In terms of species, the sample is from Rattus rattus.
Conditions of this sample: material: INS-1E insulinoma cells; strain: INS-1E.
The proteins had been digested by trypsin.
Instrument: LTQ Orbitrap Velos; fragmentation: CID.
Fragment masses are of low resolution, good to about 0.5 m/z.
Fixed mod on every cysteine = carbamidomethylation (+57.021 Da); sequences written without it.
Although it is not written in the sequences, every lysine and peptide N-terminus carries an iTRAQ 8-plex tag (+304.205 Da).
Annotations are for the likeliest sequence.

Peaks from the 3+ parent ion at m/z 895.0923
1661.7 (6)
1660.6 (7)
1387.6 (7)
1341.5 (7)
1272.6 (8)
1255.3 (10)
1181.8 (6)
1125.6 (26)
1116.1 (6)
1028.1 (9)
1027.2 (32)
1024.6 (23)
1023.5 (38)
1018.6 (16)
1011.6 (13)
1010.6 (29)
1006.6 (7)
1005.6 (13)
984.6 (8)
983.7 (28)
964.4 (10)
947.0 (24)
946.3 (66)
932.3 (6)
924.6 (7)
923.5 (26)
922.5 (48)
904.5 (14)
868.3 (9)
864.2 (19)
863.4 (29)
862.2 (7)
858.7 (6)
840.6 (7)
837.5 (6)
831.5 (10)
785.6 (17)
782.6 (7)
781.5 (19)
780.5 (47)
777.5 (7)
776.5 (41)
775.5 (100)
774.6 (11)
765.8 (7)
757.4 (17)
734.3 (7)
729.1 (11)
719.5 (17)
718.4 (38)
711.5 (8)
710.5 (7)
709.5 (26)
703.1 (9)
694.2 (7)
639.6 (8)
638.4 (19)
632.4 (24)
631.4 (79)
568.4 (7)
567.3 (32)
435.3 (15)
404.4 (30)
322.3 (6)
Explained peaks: 322.3 is y2; 404.4 is b1; 435.3 is y3; 567.3 is b2; 568.4 is b2 M+1; 631.4 is y5; 632.4 is y5 M+1; 638.4 is b3; 639.6 is b3 M+1; 709.5 is b4; 710.5 is b4 M+1; 718.4 is y6; 719.5 is y6 M+1; 757.4 is y7-H2O; 774.6 is b11++; 775.5 is y7; 776.5 is y7 M+1; 780.5 is b5; 781.5 is b5 M+1; 837.5 is y14++; 904.5 is y8-H2O; 922.5 is y8; 923.5 is y8 M+1; 946.3 is b14-H2O++; 983.7 is b15++; 1005.6 is y9-H2O; 1010.6 is b7; 1011.6 is b7 M+1; 1023.5 is y9; 1024.6 is y9 M+1; 1027.2 is b16++; 1116.1 is b18-H2O++; 1125.6 is b8; 1181.8 is b19++; 1255.3 is b20++; 1272.6 is b9; 1387.6 is b10
Shortlist:
- VYAAATEDM(ox)DCLTFGSPVLM(ox)R (firm)
Precursor mass error: -3.6 ppm
Intensity explained: 77%
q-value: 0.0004
Order taken from the database: T6-E7, P17-V18